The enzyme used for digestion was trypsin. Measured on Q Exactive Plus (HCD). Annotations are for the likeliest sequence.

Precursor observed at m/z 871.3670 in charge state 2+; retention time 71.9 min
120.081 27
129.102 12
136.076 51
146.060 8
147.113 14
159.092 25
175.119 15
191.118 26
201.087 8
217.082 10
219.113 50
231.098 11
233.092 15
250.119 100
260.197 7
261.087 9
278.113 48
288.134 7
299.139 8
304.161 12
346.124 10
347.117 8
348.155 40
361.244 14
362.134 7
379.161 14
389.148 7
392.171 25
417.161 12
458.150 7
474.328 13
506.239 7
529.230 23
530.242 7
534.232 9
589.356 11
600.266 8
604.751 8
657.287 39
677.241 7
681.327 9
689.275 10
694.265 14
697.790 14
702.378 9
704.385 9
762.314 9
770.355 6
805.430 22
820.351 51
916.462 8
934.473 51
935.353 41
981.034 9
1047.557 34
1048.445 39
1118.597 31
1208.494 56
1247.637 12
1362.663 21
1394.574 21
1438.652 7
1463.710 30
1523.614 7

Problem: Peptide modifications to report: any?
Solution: Yes, it is modified: carbamidomethylation on C5 and carbamidomethylation on C13.

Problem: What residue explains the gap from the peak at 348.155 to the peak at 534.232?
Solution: Gap 186.077: tryptophan (W), residue mass 186.079.

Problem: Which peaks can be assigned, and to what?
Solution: 1208.494 y10 | 820.351 y7 | 136.076 Imm-Y | 219.113 b2 | 348.155 b3 | 657.287 y6 | 120.081 Imm-F | 191.118 a2 | 159.092 Imm-W | 392.171 y3 | 529.230 y4 | 1394.574 y11 | 175.119 y1 | 697.790 y11^2 | 694.265 b5 | 689.275 y11-17^2 | 534.232 b4 | 762.314 y12^2 | 347.117 int(WC[Carbamidomethyl]) | 600.266 y5 | 604.751 y10^2 | 201.087 int(AE) | 389.148 int(C[Carbamidomethyl]LD) | 506.239 a4 | 1523.614 y12

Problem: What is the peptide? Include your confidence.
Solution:
- FAEWC[Carbamidomethyl]LDYGAHGC[Carbamidomethyl]R	0.99
Another precursor seems to contribute: NYTDEAIETDDLTIK/2 at m/z 870.91, with 147.113 y1 | 260.197 y2 | 278.113 b2 | 361.244 y3 | 379.161 b3 | 474.328 y4 | 589.356 y5 | 704.385 y6 | 805.430 y7 | 934.473 y8 | 1047.557 y9 | 1118.597 y10 | 1247.637 y11 | 1362.663 y12 | 1463.710 y13